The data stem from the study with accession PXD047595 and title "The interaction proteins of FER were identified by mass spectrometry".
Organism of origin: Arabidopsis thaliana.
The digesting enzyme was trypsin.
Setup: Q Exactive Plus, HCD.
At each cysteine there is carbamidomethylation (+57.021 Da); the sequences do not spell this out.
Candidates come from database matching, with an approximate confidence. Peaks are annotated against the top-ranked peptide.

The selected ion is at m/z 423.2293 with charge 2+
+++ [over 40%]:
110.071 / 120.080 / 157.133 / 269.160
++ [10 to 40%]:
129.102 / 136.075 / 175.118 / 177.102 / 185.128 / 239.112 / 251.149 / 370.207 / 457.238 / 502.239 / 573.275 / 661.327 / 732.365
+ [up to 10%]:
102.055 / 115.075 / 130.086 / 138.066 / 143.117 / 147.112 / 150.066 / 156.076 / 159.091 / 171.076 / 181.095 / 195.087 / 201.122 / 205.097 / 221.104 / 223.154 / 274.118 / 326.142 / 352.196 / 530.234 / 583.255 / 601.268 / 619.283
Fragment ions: 269.160 y2 +HL | 370.207 y3 +T | 457.238 y4 +S | 661.327 y6 +GF | 732.365 y7 +A | 185.128 b2 +IA | 251.149 y2-H2O | 352.196 y3-H2O | 157.133 a2 | 177.102 internal GF-CO | 205.097 internal GF | 221.104 internal TH-H2O | 239.112 internal TH | 326.142 internal STH | 110.071 H immonium | 120.080 F immonium
Likeliest peptide: IAGFSTHL
Confidence: very strong, 99%
Calculated mass: 844.4443 Da; Mass error: -0.3 ppm; Backbone bonds with an ion: 5 of 7; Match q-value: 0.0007; Termini: one end was not made by the enzyme; Stretches of unproven order: G3-F4, H7-L8